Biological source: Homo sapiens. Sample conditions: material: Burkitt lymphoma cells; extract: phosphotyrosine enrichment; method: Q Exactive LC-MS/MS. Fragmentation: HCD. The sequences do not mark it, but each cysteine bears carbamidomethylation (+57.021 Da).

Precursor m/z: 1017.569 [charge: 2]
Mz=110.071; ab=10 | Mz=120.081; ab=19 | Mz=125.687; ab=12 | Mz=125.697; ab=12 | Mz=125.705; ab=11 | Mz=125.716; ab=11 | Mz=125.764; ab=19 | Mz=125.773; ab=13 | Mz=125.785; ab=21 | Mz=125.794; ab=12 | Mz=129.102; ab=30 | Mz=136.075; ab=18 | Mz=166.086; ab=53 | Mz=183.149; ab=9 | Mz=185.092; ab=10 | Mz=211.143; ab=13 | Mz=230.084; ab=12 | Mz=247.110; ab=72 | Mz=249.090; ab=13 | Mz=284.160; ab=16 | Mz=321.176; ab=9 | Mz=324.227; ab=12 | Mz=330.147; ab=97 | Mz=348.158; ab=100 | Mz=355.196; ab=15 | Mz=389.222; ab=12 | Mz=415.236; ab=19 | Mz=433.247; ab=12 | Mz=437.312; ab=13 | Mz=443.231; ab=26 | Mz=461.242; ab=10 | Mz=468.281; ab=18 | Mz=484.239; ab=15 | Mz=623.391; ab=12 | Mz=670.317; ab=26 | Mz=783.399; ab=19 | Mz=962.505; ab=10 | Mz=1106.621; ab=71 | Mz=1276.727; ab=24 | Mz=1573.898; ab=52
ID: VM(ox)TLPSIGIPLLLWYSSK
Conf.: firm, 99%
Modifications: oxidation on M2 | Chemical formula: C97H156N20O25S | Calculated monoisotopic mass: 2033.1271 Da | Protein: Translocon-associated protein subunit beta (SSR2, P43308) | Location: 155-172 | Species: Homo sapiens | Observed mass: 2033.123 Da
Assignments:
129.10,y(1)-H2O
136.08,imm Y
183.15,internal-LP-CO
185.09,internal-PS
211.14,internal-LP
247.11,b(2)
249.09,internal-M(ox)T
284.16,b(3)-CH4SO
321.18,y(3)
324.23,internal-IPL
330.15,b(3)-H2O
348.16,b(3)
355.20,internal-PSIG
433.25,a(4)
437.31,internal-IPLL
443.23,b(4)-H2O
461.24,b(4)
468.28,internal-PSIGI
484.24,y(4)
623.39,internal-PLLLW
670.32,y(5)
783.40,y(6)
1106.62,y(9)
1276.73,y(11)
1573.90,y(14)